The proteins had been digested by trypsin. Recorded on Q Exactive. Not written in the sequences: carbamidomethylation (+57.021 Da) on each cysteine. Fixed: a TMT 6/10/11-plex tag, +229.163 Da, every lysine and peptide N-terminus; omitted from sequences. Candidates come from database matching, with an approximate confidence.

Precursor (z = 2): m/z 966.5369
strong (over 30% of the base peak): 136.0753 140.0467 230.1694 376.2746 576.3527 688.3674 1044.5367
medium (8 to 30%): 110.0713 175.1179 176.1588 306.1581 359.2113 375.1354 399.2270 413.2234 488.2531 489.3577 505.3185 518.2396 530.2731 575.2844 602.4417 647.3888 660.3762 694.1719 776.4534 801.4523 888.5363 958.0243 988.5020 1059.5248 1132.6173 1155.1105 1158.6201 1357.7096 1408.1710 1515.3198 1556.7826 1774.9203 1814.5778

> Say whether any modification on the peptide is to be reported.
No, none.

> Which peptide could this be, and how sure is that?
EESLLQDIQAAEK
Estimated confidence: 0.99
Other candidates: none found

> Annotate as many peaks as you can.
376.27,y1
505.32,y2
576.35,y3
647.39,y4
888.54,y6
359.21,b1
488.25,b2
575.28,b3
688.37,b4
801.45,b5
1044.54,b7
1556.78,b12
660.38,a4
958.02,p-NH3++
230.17,intact tag

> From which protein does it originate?
Uncharacterized protein (NEMVEDRAFT_v1g239232, A7RLW9), residues 27 to 39.

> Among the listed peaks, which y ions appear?
y1, y2, y3, y4 and y6.

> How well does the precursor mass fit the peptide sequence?
That is an error of -1.3 ppm, since the calculated m/z is 966.5381.